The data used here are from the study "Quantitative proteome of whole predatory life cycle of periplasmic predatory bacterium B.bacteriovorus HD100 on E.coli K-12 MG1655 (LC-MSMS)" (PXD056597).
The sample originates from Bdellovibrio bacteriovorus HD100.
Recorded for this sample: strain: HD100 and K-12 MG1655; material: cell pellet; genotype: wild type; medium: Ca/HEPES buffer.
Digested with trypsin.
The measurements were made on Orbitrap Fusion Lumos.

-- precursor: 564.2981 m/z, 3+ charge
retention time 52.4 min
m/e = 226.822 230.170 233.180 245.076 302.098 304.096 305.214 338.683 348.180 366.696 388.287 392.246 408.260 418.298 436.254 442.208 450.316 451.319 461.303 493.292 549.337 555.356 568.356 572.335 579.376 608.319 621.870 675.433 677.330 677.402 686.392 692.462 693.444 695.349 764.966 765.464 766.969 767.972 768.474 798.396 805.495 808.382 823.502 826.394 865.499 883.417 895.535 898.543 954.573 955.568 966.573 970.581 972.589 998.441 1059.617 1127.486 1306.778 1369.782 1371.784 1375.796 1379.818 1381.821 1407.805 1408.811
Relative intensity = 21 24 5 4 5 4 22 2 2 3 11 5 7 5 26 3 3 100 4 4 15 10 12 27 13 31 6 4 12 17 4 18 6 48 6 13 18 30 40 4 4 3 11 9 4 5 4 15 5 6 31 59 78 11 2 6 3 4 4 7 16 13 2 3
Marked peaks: 451.319 y1 +K[+304.2071]; 693.444 y3 +EL; 865.499 y5 +GD; 392.246 b1 +[+304.2071]-S; 493.292 b2 +T; 608.319 b3 +D; 695.349 b4 +S; 826.394 b5 +M; 883.417 b6 +G; 998.441 b7 +D; 1127.486 b8 +E; 675.433 y3-18; 677.330 b4-18; 808.382 b5-18; 798.396 a5; 302.098 GDE internal; 304.096 MGD internal; 305.214 tag ion
Best match: [+304.2071]-STDSMGDELK[+304.2071]
How sure: 99%
PTMs: a TMTpro tag on the N-terminus and a TMTpro tag on K10
Theoretical neutral mass: 1689.8740 Da
Intensity explained: 31%
Cleavages seen: 9 of 9
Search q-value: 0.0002
Source protein: Putative sec-independent protein translocase protein (tatB, Q6MGQ8)
Protein positions: 42-51
Protein's organism: Bdellovibrio bacteriovorus
Observed mass: 1689.872 Da
Residues the ladder does not order: none